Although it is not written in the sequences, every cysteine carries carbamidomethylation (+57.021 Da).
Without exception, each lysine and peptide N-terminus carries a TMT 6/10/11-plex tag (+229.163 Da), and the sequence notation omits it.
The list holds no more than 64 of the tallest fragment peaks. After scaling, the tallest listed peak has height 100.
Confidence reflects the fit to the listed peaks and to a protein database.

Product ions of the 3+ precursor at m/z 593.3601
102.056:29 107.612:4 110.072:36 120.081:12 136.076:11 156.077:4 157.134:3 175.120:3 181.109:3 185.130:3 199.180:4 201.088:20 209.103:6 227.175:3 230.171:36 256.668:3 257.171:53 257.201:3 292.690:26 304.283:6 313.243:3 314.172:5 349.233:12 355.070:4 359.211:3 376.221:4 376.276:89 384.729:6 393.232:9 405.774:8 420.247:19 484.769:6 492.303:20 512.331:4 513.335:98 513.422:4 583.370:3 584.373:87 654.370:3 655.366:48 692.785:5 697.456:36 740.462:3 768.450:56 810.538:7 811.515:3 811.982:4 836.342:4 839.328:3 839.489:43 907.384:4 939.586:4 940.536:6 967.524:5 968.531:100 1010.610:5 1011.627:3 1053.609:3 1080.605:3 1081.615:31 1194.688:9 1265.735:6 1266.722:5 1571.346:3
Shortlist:
- YVYIAELLAHK	0.99
Modifications: only the fixed ones
Theoretical neutral mass: 1777.0544 Da
Precursor error: +2.3 ppm
Intensity explained: 86%
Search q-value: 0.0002
Source protein: Serum paraoxonase/arylesterase 1 (Pon1, P55159)
Protein positions: 234-244
Organism: Rattus norvegicus
Measured neutral mass: 1777.058 Da
Stretches of unproven order: none
Annotation:
ion	m/z
imm(E)	102.056
imm(H)	110.072
imm(Y)	136.076
internal IA-28	157.134
internal AH-28	181.109
internal IA	185.130
internal LL-28	199.180
internal AE	201.088
internal AH	209.103
internal LL	227.175
cleaved tag	230.171
y2^2+	257.171
y3^2+	292.690
internal IAE	314.172
y4^2+	349.233
internal VYI	376.221
y1	376.276
b1	393.232
y5^2+	405.774
b2	492.303
y2	513.335
y3	584.373
b3	655.366
y4	697.456
b4	768.450
y5	810.538
b5	839.489
y6	939.586
a6	940.536
b6	968.531
b7	1081.615
b8	1194.688
b9	1265.735

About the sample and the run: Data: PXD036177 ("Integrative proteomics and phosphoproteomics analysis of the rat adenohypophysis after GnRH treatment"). Source organism: Rattus norvegicus. The sample: material: adenohypophysis; multiplexed conditions: negative control and GnRH (gonadorelin) treated. The digestion used trypsin. Which instrument and fragmentation? Q Exactive HF and HCD.